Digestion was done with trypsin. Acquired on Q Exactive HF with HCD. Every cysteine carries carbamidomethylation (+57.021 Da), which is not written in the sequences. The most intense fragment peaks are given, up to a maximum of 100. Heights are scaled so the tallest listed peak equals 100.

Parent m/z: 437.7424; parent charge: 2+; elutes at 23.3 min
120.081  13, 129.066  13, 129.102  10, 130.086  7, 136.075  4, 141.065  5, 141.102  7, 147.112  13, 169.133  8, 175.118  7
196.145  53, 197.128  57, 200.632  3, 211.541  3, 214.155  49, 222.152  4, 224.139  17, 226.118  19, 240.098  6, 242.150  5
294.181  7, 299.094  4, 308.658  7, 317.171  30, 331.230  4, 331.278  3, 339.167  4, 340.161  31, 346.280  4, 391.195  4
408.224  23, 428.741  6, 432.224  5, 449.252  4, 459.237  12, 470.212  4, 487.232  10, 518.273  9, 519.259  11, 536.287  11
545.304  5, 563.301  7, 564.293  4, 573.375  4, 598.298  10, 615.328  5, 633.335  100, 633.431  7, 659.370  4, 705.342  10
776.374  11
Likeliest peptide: QLPQNFK [very strong, 98%]
Molecular formula: C40H63N11O11; Error: -0.7 ppm; Matched intensity: 58%; Bonds covered: 5 of 6; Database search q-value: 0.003; Precursor neutral mass: 873.470 Da
Explained peaks: y5 at 633.335, a2 at 214.155, int PQN at 340.161, y5²⁺ at 317.171, y3 at 408.224, int PQ at 226.118, b2-H2O at 224.139, Imm-F at 120.081, y1 at 147.112, y4 at 536.287, y4-NH3 at 519.259, y1-H2O at 129.102, int PQNF at 487.232, y4-H2O at 518.273, y1-NH3 at 130.086, y2 at 294.181, y5-NH3²⁺ at 308.658, p-H2O²⁺ at 428.741, b2 at 242.150, b4-H2O at 449.252, y3-NH3 at 391.195